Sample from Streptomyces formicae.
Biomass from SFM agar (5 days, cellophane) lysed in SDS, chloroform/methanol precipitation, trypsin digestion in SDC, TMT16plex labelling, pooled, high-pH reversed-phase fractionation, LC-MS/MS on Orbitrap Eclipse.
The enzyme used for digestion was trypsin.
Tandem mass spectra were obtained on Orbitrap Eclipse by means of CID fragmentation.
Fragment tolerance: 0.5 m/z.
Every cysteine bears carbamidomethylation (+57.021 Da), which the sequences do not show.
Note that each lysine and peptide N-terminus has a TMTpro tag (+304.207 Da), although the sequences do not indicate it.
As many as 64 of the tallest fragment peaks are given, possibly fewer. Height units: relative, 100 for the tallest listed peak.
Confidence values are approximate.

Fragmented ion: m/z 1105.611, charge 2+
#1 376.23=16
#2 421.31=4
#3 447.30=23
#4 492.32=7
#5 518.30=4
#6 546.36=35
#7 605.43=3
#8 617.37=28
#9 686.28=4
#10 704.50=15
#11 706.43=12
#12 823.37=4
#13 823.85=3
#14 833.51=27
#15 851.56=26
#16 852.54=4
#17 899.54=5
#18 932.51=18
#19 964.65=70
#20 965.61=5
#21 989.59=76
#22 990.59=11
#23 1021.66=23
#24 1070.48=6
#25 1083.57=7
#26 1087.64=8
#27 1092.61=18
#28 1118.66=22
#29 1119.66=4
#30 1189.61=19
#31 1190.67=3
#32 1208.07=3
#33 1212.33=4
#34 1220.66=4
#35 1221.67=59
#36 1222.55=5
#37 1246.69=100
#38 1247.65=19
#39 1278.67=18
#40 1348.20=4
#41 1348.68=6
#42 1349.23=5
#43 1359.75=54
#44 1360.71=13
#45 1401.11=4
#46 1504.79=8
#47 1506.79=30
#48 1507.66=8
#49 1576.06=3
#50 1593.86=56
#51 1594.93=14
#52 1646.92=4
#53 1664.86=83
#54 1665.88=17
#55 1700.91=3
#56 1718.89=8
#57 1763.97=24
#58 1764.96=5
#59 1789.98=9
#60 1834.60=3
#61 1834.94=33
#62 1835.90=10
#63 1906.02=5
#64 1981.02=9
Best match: AAVASFLGAEGPETIAFVR
Certainty: near certain, 99%
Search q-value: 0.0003 | Source protein: cysteine desulfurase (KY5_2745, A0A291Q8G7) | Location: 108-126 | Measured neutral mass: 2209.207 Da | Order not fixed by the main ion series: P12-E13, F17-R19
Peak assignments: b1 = 376.23, y3 = 421.31, b2 = 447.30, y4 = 492.32, a3 = 518.30, b3 = 546.36, y5 = 605.43, b4 = 617.37, b5-H2O = 686.28, b5 = 704.50, y6 = 706.43, a6 = 823.37, y16-H2O^2+ = 823.85, b6-H2O = 833.51, b6 = 851.56, b6 iso1 = 852.54, y8 = 932.51, b7 = 964.65, b7 iso1 = 965.61, y9 = 989.59, y9 iso1 = 990.59, b8 = 1021.66, b9 = 1092.61, y10 = 1118.66, y10 iso1 = 1119.66, y11 = 1189.61, y11 iso1 = 1190.67, b10 = 1221.67, b10 iso1 = 1222.55, y12 = 1246.69, y12 iso1 = 1247.65, b11 = 1278.67, y13 = 1359.75, y13 iso1 = 1360.71, b13 = 1504.79, y14 = 1506.79, y14 iso1 = 1507.66, y15 = 1593.86, y15 iso1 = 1594.93, y16-H2O = 1646.92, y16 = 1664.86, y16 iso1 = 1665.88, b15-H2O = 1700.91, b15 = 1718.89, y17 = 1763.97, y17 iso1 = 1764.96, b16 = 1789.98, y18 = 1834.94, y18 iso1 = 1835.90